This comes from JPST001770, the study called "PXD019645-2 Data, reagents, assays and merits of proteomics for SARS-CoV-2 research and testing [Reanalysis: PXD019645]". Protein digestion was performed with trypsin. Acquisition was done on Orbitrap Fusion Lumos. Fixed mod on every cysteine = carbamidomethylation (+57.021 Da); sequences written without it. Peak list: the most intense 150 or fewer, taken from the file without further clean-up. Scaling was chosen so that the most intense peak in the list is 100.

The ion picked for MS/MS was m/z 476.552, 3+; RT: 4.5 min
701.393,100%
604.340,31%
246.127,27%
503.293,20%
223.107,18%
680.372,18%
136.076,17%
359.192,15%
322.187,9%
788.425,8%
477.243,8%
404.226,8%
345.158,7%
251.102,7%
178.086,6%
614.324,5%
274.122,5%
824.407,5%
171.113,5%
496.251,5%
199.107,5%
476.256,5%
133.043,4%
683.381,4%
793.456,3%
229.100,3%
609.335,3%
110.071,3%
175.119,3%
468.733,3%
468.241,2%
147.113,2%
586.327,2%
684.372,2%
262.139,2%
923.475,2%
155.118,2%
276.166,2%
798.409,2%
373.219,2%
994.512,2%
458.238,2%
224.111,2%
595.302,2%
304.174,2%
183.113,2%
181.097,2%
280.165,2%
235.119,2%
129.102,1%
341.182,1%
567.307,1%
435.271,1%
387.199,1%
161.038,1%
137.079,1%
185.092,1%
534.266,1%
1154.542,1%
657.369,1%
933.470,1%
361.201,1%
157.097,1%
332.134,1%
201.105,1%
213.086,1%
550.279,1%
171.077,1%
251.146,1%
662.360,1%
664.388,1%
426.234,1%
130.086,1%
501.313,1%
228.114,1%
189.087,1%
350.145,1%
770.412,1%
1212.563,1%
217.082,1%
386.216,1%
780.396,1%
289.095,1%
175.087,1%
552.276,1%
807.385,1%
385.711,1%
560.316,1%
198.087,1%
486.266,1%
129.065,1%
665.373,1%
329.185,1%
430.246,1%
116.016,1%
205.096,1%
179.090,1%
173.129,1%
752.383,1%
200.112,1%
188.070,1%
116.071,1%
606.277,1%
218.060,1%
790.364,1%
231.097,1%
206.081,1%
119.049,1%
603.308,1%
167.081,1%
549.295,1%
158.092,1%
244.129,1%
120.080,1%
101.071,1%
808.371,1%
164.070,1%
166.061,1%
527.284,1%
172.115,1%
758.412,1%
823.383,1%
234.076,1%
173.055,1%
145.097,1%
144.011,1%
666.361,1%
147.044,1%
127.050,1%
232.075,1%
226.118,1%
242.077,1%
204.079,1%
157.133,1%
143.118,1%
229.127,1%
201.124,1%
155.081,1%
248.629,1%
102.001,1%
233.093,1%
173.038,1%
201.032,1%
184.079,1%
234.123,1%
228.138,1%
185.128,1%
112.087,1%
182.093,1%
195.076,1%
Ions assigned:
175.119: y1
276.166: y2
373.219: y3
501.313: y4
824.407: y6
923.475: y7
994.512: y8
1154.542: y9
217.082: b2
158.092: y1-NH3
807.385: y6-NH3
189.087: a2
112.087: immonium R-NH3
133.043: immonium C(cam)
136.076: immonium Y
137.079: immonium Y iso1
Candidates, best first: {"TDGCAVCYKPTR": "highly likely"}
Molecular formula: C58H94N18O20S2
Matched intensity: 10%
Cleavages seen: 9 of 11
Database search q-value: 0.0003